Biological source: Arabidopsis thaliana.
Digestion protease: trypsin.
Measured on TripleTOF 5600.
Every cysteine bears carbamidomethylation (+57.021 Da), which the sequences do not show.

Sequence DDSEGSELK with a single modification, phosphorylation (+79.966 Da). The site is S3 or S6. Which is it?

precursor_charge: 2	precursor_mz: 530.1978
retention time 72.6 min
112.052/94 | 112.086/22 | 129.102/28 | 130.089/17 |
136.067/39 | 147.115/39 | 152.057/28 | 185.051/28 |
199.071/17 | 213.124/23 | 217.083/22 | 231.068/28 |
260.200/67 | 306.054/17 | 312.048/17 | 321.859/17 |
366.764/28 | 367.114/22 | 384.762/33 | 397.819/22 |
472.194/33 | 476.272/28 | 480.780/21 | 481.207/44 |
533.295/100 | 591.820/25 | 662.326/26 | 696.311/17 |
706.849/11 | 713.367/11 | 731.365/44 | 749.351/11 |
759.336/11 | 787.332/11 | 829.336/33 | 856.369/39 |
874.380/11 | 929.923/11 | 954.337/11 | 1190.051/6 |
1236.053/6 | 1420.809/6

Modified at S3: DDS(+79.97)EGSELK. It is S3, and not S6, that fits y4 at 476.272, y5 at 533.295 and y6 at 662.326.

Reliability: 99%
Peaks accounted for: y5 (533.295), y2 (260.200), y7-H3PO4 (731.365), p-H3PO4²⁺ (481.207), y1 (147.115), y7 (829.336), y1-H2O (129.102), y4 (476.272), y6 (662.326)